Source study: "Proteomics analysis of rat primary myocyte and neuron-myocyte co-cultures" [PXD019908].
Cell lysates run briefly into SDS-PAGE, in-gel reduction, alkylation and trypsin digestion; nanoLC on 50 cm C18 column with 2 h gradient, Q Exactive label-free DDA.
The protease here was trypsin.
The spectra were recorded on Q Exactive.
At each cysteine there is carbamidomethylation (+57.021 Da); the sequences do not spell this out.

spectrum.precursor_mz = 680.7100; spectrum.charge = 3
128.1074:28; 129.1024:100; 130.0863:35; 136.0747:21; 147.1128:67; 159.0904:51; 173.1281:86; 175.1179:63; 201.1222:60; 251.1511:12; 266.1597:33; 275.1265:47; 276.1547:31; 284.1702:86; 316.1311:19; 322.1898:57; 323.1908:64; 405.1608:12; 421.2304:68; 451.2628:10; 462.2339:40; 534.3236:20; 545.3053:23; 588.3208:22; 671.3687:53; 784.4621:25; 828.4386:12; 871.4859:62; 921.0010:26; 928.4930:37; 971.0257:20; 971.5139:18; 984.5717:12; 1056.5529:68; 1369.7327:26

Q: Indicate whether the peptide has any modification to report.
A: None.

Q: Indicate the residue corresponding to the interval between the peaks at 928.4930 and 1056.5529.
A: The peaks are 128.0599 apart, matching glutamine (Q) with residue mass 128.0586.

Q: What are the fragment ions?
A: 147.1128 y1, 284.1702 y2, 421.2304 y3, 534.3236 y4, 671.3687 y5, 784.4621 y6, 871.4859 y7, 984.5717 y8, 971.0257 y17²⁺, 201.1222 b2, 545.3053 b5, 928.4930 b9, 1056.5529 b10, 1369.7327 b13, 129.1024 y1-H2O, 130.0863 y1-NH3, 266.1597 y2-H2O, 173.1281 a2, 251.1511 int. IH, 275.1265 int. HH, 451.2628 int. ISIH

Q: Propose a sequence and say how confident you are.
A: VTSTRPQSAQISIHIHHK (90%)

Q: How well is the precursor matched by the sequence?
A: Computed m/z 680.7081, giving +2.8 ppm error.

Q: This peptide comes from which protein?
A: Transmembrane protein 176B (Tmem176b, Q925D4), residues 13 to 30.

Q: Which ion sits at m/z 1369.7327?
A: Assignment for m/z 1369.7327: b13, i.e. the first 13 residues (VTSTRPQSAQISI), charge 1+.

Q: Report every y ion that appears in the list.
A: y1, y2, y3, y4, y5, y6, y7, y8 and y17.